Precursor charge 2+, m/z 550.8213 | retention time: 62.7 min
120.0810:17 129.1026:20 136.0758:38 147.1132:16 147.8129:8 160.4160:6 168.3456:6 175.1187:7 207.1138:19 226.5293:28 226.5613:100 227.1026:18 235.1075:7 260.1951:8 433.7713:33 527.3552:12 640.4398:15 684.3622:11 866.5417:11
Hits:
* YAPELPAVLK, 0.99
Modified residues: none
Chemical formula: C53H85N11O14
Calculated mass: 1099.6277 Da
Error: +0.3 ppm
Explained intensity: 52%
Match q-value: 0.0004
Precursor neutral mass: 1099.628 Da
Stretches of unproven order: Y1-A2, P3-E4, P6-V8
Identified fragments: {"y1-H2O+": 129.1026, "immonium Y": 136.0758, "y1+": 147.1132, "a2+": 207.1138, "PE internal": 227.1026, "b2+": 235.1075, "y2+": 260.1951, "y8++": 433.7713, "y5+": 527.3552, "y6+": 640.4398, "y8+": 866.5417}

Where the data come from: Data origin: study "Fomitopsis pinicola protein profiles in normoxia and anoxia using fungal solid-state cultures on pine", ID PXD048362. Origin (species): Fomitopsis pinicola. Digest: trypsin. The spectra were recorded on Orbitrap Exploris 480.